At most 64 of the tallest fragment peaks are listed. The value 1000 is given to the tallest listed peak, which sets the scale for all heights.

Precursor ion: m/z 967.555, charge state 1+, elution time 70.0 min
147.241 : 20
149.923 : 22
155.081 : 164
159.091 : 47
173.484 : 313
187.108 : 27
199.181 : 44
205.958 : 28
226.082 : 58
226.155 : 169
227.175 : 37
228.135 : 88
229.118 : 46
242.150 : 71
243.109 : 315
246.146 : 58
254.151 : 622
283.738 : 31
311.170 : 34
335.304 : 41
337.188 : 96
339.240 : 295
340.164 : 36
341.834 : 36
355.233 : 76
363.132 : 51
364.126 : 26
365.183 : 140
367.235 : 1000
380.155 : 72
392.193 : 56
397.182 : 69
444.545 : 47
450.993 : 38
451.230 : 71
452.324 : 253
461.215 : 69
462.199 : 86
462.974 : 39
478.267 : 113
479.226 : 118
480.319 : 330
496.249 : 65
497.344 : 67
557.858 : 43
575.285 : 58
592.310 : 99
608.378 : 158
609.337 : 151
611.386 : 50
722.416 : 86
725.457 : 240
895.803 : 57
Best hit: NQPGVLIQV
Conf.: 99%
Molecular formula: C43H74N12O13
Cleavages seen: 6 of 8
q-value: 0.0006
Assignments:
228.135	y2-18
243.109	b2
246.146	y2
254.151	int. PGV
340.164	b3
355.233	int. LIQ
367.235	int. PGVL
380.155	b4-17
397.182	b4
479.226	b5-17
480.319	int. PGVLI
496.249	b5
592.310	b6-17
608.378	int. PGVLIQ
609.337	b6
611.386	y6-17
722.416	b7
725.457	y7

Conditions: Origin (species): Homo sapiens. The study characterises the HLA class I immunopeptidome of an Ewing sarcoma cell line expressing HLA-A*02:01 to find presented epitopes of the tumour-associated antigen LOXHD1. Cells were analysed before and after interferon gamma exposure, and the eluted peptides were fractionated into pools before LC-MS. No protease step here; the peptides were measured undigested. MS/MS acquired on Orbitrap Fusion.